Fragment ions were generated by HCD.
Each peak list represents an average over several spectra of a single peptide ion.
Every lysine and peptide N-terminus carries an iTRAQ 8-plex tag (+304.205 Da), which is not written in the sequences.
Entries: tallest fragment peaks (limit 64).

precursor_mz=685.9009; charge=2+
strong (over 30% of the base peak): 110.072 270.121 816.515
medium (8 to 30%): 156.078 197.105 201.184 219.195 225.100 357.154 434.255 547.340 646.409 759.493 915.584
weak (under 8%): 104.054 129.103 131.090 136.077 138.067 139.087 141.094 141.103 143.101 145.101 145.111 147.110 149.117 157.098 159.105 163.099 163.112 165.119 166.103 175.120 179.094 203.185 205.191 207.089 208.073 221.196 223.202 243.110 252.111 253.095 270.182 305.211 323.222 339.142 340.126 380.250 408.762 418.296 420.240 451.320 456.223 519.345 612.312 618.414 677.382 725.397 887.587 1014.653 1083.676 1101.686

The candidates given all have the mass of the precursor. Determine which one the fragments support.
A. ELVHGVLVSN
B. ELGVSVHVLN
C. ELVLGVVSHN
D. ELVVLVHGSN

C (ELVLGVVSHN). b and y ions with a match: 4 for A, 2 for B, 13 for C and 4 for D.

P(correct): 99%
Peaks accounted for:
| m/z | ion |
|---|---|
| 110.072 | imm H |
| 270.121 | y2 |
| 816.515 | b5 |
| 225.100 | internal-SH |
| 434.255 | b1 |
| 646.409 | b3 |
| 547.340 | b2 |
| 915.584 | b6 |
| 357.154 | y3 |
| 759.493 | b4 |
| 197.105 | internal-SH-CO |
| 1014.653 | b7 |
| 253.095 | y2-NH3 |
| 252.111 | y2-H2O |
| 305.211 | tag ion |
| 618.414 | a3 |
| 456.223 | y4 |
| 1083.676 | b8-H2O |
| 157.098 | internal-GV |
| 519.345 | a2 |
| 887.587 | a6 |
| 1101.686 | b8 |
| 207.089 | internal-SH-H2O |
| 340.126 | y3-NH3 |
| 339.142 | y3-H2O |
| 725.397 | y7 |
| 612.312 | y6 |
| 270.182 | internal-VLG |
| 129.103 | internal-GV-CO |